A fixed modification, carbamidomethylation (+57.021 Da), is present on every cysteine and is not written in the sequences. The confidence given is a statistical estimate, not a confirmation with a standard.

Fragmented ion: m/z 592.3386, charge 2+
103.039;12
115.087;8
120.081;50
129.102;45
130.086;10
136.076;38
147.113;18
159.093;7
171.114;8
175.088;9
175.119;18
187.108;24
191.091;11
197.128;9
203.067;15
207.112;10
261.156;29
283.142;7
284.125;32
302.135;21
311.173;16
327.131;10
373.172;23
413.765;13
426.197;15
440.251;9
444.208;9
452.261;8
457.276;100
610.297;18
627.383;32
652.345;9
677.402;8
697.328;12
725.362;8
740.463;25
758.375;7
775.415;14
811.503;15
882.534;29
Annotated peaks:
147.113 → y1 +K
261.156 → y2 +N
457.276 → y4 +PV
627.383 → y6 +GI
740.463 → y7 +I
811.503 → y8 +A
882.534 → y9 +A
203.067 → b2 +DS
302.135 → b3 +V
373.172 → b4 +A
444.208 → b5 +A
129.102 → y1-H2O
130.086 → y1-NH3
440.251 → y4-NH3
284.125 → b3-H2O
426.197 → b5-H2O
171.114 → int VA
187.108 → int SV
197.128 → int PV
311.173 → int PVN
Leading candidate: DSVAAIGIPVNK
Estimated confidence: confident, 99%
PTMs: none | Share of listed intensity explained: 64% | Bond coverage: 8 of 11 | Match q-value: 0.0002 | From protein: Cytochrome b-c1 complex subunit 2, mitochondrial (QCR2, P07257) | Residues: 236-247 | Species: Saccharomyces cerevisiae | Measured neutral mass: 1182.663 Da | Cleavage: one end was not made by the enzyme | Order taken from the database: D1-S2, G7-I8, P9-V10

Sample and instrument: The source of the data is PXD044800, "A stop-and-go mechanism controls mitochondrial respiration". In terms of species, the sample is from Saccharomyces cerevisiae. Sample conditions: material: mitochondria. Protein digestion was performed with trypsin. Acquisition instrument: Orbitrap Exploris 480.